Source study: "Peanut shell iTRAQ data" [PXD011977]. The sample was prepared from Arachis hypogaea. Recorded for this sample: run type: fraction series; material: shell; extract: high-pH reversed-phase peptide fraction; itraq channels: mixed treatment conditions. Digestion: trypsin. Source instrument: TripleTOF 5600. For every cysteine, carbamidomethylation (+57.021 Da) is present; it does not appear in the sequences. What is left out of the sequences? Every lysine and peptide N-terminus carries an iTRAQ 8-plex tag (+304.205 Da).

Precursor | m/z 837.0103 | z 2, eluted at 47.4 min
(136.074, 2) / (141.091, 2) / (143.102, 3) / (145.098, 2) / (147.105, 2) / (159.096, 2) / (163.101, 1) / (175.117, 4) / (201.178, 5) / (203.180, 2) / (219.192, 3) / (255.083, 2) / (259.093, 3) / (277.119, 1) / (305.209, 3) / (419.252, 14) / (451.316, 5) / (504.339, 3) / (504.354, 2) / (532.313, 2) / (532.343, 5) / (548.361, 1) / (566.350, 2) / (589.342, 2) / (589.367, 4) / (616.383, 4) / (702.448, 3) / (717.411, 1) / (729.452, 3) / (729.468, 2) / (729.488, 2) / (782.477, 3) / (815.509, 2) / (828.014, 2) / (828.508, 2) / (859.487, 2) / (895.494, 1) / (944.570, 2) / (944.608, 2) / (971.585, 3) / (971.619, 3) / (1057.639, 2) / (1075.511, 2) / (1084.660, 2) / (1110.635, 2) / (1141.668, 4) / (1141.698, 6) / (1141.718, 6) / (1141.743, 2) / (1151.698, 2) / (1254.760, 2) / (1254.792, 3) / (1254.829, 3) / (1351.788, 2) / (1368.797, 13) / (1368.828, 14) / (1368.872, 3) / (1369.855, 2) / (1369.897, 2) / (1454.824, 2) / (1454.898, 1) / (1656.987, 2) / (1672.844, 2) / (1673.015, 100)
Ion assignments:
175.117: y1+ +R
616.383: y6+
729.468: y7+ +L
971.585: y9+ +LE
1084.660: y10+ +I
1141.698: y11+ +G
1254.792: y12+ +I
419.252: b1+ +N
532.343: b2+ +I
589.367: b3+ +G
702.448: b4+ +I
944.570: b6+ +LE
1057.639: b7+ +L
504.339: a2+
828.014: precursor-H2O++
828.508: precursor-NH3++
What it could be:
* NIGILELGILSAR [99%]
PTMs: only the fixed ones
Molecular formula: C68[13C]7H133N20[15N]O21
Calculated monoisotopic mass: 1672.0190 Da
Precursor mass error: -7.7 ppm
Precursor neutral mass: 1672.006 Da
Stretches of unproven order: L5-E6, G8-A12